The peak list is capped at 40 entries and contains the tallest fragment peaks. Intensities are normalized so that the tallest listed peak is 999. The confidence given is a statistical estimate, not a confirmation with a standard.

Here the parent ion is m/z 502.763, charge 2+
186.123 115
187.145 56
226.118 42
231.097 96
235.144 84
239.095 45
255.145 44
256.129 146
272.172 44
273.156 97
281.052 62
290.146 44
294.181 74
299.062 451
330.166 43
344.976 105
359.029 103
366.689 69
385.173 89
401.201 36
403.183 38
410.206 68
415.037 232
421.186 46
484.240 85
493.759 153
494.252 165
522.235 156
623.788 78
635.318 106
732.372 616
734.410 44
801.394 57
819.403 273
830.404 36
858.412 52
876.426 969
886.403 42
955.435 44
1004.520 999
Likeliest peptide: KGSPLTMDR (firm)
Modified residues: none; Formula: C41H73N13O14S; Theoretical neutral mass: 1003.5121 Da; Matched intensity: 70%; Cleavages seen: 8 of 8; From protein: Actin-related protein 2/3 complex subunit 2 (ARC35, P53731); Residues: 24-32; Stretches of unproven order: none
Identified fragments: prec (1004.520), y8 (876.426), y6 (732.372), y7 (819.403), prec-NH3^2 (494.252), y4 (522.235), prec-H2O^2 (493.759), b3-NH3 (256.129), b2 (186.123), y5 (635.318), b3 (273.156), y6^2 (366.689), y7^2 (410.206), y7-H2O (801.394), y8-H2O (858.412), y3 (421.186), y2 (290.146), b3-H2O (255.145), y3-H2O (403.183), b8 (830.404), y7-H2O^2 (401.201)

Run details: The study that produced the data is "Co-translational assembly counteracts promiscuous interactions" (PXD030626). Sampled organism(s): Saccharomyces cerevisiae. Experimental condition: material: affinity pull-down eluate. The proteins had been digested by trypsin. These spectra were measured on Orbitrap Fusion Lumos. Peaks come from MaxQuant's processed lists, in which most multiply charged fragments are given as 1+.